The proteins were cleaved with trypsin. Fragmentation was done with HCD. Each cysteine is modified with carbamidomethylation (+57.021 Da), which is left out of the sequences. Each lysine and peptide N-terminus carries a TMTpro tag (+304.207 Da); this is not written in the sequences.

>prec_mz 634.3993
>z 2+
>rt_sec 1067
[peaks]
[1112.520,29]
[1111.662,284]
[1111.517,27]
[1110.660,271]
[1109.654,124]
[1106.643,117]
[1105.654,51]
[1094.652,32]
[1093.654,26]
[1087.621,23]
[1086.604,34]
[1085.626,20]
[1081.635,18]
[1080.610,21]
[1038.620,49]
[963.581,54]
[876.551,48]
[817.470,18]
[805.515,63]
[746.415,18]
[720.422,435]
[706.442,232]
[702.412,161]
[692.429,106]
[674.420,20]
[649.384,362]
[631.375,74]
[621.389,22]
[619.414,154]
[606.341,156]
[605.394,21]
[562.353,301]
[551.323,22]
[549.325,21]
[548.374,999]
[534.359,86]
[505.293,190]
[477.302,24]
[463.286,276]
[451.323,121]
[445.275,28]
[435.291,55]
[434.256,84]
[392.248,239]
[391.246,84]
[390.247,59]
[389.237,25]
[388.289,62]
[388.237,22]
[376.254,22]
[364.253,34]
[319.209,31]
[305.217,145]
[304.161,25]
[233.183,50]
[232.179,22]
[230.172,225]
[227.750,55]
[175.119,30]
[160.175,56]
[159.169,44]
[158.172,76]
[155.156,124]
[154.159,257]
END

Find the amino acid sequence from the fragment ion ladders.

The 2+ precursor at m/z 634.3993 corresponds to a neutral mass of 1266.784 Da.

Stepping through the y ions from the C-terminus, beginning from water plus a proton (19.018):
y1 451.323: +432.305 = K(+304.21)
y2 548.374: +97.051 = P
y3 619.414: +71.040 = A
y4 706.442: +87.028 = S
y5 805.515: +99.073 = V
y6 876.551: +71.036 = A
Mass difference, last y ion to MH+: 391.24 = S with the terminal +304.21

b ions, from the N-terminus, starting at a proton (1.007):
b1 392.248: +391.241 = S with the terminal +304.21
b2 463.286: +71.038 = A
b3 562.353: +99.067 = V
b4 649.384: +87.031 = S
b5 720.422: +71.038 = A
b6 817.470: +97.048 = P
MH+ minus water minus the last b ion: 432.31 = K(+304.21)

Sequence matched: SAVSAPK (theoretical mass 1266.779 Da).

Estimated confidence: 0.99
Interpreted peaks:
451.323: y1
548.374: y2
619.414: y3
706.442: y4
805.515: y5
876.551: y6
392.248: b1
463.286: b2
562.353: b3
649.384: b4
720.422: b5
817.470: b6
445.275: b2-H2O
631.375: b4-H2O
702.412: b5-H2O
364.253: a1
435.291: a2
534.359: a3
621.389: a4
692.429: a5
305.217: cleaved tag